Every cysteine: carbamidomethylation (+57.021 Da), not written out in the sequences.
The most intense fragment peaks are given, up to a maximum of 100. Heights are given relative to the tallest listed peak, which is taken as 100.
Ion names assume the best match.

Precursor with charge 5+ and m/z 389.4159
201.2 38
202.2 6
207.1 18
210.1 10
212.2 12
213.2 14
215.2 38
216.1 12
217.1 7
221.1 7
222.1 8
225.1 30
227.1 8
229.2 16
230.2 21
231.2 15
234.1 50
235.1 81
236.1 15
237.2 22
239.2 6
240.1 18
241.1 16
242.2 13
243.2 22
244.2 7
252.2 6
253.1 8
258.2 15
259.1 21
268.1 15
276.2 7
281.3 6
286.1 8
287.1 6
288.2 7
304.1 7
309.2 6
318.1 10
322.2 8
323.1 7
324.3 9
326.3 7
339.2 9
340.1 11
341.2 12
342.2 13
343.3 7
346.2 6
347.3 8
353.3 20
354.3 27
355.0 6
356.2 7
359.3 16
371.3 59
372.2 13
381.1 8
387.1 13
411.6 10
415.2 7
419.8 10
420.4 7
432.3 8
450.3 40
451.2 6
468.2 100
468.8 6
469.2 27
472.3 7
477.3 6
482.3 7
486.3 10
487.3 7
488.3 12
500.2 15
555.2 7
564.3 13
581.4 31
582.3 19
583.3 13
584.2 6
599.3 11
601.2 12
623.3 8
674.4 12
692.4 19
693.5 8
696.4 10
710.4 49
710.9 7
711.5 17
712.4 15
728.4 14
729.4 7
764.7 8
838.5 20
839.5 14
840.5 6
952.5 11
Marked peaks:
  468.2 y4+
  235.1 y4++
  371.3 y3+
  234.1 y2+
  710.4 y6+
  450.3 y4-H2O+
  581.4 y5+
  237.2 a2+
  838.5 y7+
  692.4 y6-H2O+
  372.2 y3+ 13C
  419.8 y7++
  693.5 y6-H2O+ 13C
Possible sequences:
  YTKEELLDIKELPHSK: 99%
Modified residues: none
Chemical formula: C88H143N21O28
Monoisotopic mass: 1942.0411 Da
Error: +1.0 ppm
Intensity explained: 33%
Bond coverage: 6 of 15
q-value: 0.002
From protein: Eukaryotic translation initiation factor 4E transporter (EIF4ENIF1, Q9NRA8)
Measured neutral mass: 1942.043 Da

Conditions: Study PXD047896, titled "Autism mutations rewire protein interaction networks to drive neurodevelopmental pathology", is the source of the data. The sample under study is from Homo sapiens. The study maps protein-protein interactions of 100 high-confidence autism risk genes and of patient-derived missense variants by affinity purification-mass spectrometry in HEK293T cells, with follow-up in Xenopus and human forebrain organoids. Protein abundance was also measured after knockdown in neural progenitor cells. The sample: method: Orbitrap Fusion Lumos, label-free. Digestion of the proteins employed trypsin. Precursors were fragmented using HCD. The fragment scans are low resolution (about ±0.5 m/z).